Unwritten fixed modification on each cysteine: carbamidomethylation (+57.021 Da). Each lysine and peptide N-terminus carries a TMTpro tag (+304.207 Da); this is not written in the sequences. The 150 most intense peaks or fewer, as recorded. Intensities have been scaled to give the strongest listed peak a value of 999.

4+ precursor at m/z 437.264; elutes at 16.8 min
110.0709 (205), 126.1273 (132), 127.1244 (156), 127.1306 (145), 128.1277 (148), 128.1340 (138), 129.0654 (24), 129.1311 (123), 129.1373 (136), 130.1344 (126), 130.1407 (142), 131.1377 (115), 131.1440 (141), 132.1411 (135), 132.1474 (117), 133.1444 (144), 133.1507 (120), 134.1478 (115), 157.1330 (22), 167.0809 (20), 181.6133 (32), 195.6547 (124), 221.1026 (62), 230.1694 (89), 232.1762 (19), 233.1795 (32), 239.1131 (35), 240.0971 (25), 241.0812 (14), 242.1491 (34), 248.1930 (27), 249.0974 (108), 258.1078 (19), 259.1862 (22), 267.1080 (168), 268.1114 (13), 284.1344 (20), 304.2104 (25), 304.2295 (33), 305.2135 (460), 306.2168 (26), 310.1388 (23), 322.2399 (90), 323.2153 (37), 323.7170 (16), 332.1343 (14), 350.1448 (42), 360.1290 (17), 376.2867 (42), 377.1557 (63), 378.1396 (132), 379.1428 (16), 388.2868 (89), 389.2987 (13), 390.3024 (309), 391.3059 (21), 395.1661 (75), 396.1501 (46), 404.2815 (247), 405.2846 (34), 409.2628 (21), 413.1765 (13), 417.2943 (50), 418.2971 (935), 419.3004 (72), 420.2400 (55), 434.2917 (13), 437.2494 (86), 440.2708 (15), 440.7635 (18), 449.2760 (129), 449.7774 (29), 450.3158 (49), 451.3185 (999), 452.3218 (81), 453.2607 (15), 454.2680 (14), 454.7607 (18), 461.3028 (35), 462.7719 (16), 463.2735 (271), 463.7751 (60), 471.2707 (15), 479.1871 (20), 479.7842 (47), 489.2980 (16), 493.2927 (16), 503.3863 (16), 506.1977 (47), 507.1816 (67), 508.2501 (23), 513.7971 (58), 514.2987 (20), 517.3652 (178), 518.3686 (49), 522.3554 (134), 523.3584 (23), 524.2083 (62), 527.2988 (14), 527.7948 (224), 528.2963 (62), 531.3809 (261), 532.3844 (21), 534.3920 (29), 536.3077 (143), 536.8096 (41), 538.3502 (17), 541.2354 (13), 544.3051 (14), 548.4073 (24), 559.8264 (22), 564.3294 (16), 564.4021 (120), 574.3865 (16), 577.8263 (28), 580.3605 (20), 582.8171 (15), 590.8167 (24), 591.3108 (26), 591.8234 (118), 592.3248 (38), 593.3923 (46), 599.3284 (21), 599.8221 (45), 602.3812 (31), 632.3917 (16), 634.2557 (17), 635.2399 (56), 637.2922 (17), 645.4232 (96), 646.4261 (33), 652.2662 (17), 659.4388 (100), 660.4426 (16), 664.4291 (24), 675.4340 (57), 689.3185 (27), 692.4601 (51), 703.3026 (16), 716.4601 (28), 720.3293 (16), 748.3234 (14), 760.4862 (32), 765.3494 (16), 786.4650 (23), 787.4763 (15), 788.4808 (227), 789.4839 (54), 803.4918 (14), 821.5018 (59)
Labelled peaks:
m/z 451.3185: y1 +K
m/z 564.4021: y2 +I
m/z 692.4601: y3 +Q
m/z 821.5018: y4 +E
m/z 479.7842: y5++ +H
m/z 544.3051: y6++ +E
m/z 418.2971: b1 +I
m/z 531.3809: b2 +L
m/z 659.4388: b3 +Q
m/z 788.4808: b4 +E
m/z 463.2735: b5++ +H
m/z 527.7948: b6++ +E
m/z 591.8234: b7++ +Q
m/z 434.2917: y1-NH3
m/z 675.4340: y3-NH3
m/z 803.4918: y4-H2O
m/z 471.2707: y5-NH3++
m/z 599.3284: y7-H2O++
m/z 599.8221: y7-NH3++
m/z 454.7607: b5-NH3++
m/z 582.8171: b7-H2O++
m/z 390.3024: a1
m/z 503.3863: a2
m/z 760.4862: a4
m/z 239.1131: int. EH-CO
m/z 240.0971: int. QE-H2O
m/z 242.1491: int. LQ
m/z 249.0974: int. EH-H2O
m/z 258.1078: int. QE
m/z 267.1080: int. EH
m/z 377.1557: int. QEH-H2O
m/z 378.1396: int. EHE-H2O
m/z 395.1661: int. QEH
m/z 396.1501: int. EHE
m/z 508.2501: int. LQEH
m/z 524.2083: int. QEHE
m/z 110.0709: H immonium
m/z 305.2135: intact tag
m/z 126.1273: reporter ion
m/z 127.1244: reporter ion
m/z 127.1306: reporter ion
m/z 128.1277: reporter ion
m/z 128.1340: reporter ion
m/z 129.1311: reporter ion
m/z 129.1373: reporter ion
m/z 130.1344: reporter ion
m/z 130.1407: reporter ion
m/z 131.1377: reporter ion
m/z 131.1440: reporter ion
m/z 132.1411: reporter ion
m/z 132.1474: reporter ion
m/z 133.1444: reporter ion
m/z 133.1507: reporter ion
m/z 134.1478: reporter ion
m/z 268.1114: int. EH iso1
m/z 306.2168: intact tag iso1
m/z 379.1428: int. EHE-H2O iso1
m/z 391.3059: a1 iso1
m/z 419.3004: b1 iso1
m/z 452.3218: y1 iso1
m/z 463.7751: b5++ iso1
m/z 528.2963: b6++ iso1
m/z 532.3844: b2 iso1
m/z 592.3248: b7++ iso1
m/z 660.4426: b3 iso1
m/z 789.4839: b4 iso1
Plausible peptides:
  ILQEHEQIK 0.99
Elemental formula: C66[13C]14H134N16[15N]4O22
Calculated mass: 1745.0333 Da
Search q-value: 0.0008
Protein match: Eukaryotic translation initiation factor 3 subunit A (EIF3A, Q14152)
Residues the ladder does not order: none

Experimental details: Species: Homo sapiens. Experimental condition: material: Merkel cell carcinoma cells. Protein cleavage by trypsin. Mass spectrometer: Orbitrap Eclipse. Fragmentation method: HCD.